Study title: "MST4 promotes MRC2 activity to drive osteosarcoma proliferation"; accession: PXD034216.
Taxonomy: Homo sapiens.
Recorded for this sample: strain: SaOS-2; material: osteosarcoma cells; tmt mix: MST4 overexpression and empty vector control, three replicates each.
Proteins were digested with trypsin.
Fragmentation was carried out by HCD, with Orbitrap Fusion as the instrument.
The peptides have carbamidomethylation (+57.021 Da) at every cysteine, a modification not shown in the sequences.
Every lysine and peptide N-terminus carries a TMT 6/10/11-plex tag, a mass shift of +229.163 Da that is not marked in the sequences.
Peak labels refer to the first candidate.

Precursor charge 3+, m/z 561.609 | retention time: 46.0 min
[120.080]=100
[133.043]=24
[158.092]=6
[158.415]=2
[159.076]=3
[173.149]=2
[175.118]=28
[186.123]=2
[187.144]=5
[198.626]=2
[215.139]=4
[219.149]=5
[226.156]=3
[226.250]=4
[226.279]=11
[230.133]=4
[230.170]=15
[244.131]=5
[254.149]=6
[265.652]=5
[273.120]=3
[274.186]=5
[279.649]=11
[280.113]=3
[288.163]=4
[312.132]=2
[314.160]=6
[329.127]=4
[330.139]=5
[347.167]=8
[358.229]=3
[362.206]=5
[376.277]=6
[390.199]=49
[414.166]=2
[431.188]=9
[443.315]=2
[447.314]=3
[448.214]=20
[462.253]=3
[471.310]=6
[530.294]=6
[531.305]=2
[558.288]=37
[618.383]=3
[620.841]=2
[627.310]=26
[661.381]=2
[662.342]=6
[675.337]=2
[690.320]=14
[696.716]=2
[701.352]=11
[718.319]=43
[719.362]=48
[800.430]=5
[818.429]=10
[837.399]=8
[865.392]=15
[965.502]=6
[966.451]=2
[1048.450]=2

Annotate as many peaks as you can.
[(175.12, "y1 +R"), (347.17, "y3 +GD"), (448.21, "y4 +T"), (662.34, "y6 +TI"), (719.36, "y7 +G"), (818.43, "y8 +V"), (965.50, "y9 +F"), (390.20, "b1 +C"), (558.29, "b3 +PA"), (718.32, "b4 +C"), (865.39, "b5 +F"), (158.09, "y1-17"), (273.12, "y2-17"), (330.14, "y3-17"), (431.19, "y4-17"), (701.35, "y7-18"), (800.43, "y8-18"), (362.21, "a1"), (530.29, "a3"), (690.32, "a4"), (159.08, "GT internal"), (187.14, "TI-28 internal"), (215.14, "TI internal"), (329.13, "PAC internal"), (120.08, "immonium F"), (133.04, "immonium C(cam)"), (230.17, "cleaved tag")]

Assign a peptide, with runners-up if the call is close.
1. CPACFVGTITGDR, 99%

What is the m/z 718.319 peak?
You are looking at b4 at m/z 718.319, which corresponds to the first 4 residues (CPAC), charge 1+.

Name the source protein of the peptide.
Phosphoribosylformylglycinamidine synthase (PFAS, O15067), residues 584 to 596.

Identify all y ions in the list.
y1, y3, y4, y6, y7, y8 and y9.

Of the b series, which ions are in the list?
b1, b3, b4 and b5.